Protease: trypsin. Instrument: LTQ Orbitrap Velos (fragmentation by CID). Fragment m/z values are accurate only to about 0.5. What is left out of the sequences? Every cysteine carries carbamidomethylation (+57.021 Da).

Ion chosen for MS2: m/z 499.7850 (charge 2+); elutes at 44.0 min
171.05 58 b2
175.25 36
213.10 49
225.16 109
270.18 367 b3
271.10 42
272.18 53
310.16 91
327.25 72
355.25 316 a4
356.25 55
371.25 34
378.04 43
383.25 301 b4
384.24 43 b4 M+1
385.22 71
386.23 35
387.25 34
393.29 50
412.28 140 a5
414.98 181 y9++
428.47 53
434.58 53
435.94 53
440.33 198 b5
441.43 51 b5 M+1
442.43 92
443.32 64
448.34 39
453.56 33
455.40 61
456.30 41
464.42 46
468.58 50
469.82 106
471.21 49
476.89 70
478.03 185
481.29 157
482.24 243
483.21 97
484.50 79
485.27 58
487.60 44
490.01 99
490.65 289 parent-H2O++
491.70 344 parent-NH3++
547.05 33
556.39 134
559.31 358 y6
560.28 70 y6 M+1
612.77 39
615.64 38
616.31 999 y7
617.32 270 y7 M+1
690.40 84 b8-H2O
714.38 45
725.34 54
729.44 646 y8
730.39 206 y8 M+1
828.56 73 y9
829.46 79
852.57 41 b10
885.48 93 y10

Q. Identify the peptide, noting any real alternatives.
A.
1. IGVIGPNGSGK	99%

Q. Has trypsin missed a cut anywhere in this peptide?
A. No missed sites.

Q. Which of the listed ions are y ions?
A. y6, y7, y8, y9 and y10.

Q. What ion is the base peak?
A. At m/z 616.31 the ion is y7, which denotes the last 7 residues (GPNGSGK), charge 1+.